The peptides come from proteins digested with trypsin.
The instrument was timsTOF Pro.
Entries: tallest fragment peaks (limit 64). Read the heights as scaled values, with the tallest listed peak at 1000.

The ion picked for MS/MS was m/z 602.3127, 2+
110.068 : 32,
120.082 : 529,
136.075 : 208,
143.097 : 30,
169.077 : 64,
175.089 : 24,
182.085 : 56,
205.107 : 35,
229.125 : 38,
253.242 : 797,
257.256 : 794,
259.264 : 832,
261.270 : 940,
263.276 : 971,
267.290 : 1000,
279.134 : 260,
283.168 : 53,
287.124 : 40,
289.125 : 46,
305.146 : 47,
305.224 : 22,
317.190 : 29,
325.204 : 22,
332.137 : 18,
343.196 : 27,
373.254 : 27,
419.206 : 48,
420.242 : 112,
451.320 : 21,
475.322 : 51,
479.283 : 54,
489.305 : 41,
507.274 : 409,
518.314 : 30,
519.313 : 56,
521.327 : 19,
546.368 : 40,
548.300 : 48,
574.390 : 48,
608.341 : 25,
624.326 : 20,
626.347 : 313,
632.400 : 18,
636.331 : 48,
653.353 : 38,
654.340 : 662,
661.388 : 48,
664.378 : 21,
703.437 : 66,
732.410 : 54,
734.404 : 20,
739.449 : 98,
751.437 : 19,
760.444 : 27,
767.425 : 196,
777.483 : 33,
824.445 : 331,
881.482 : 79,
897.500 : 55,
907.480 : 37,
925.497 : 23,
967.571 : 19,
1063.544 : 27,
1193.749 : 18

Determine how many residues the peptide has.
It has 8 residues.

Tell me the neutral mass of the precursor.
Multiplying (m/z − 1.00728) by 2 gives a neutral mass of 1202.611 Da.

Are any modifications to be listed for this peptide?
Yes: a TMTpro tag on the N-terminus.

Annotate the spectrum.
279.134,y2 +PY
420.242,b1 +(tmtpro)-D
507.274,b2 +S
654.340,b3 +F
767.425,b4 +I
824.445,b5 +G
925.497,b6 +T
636.331,b3-H2O
907.480,b6-H2O
479.283,a2
626.347,a3
897.500,a6
120.082,imm(F)
136.075,imm(Y)

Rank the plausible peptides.
1) (tmtpro)-DSFIGTPY (confident)

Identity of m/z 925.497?
Identity of m/z 925.497: b6 - the first 6 residues (DSFIGT), charge 1+.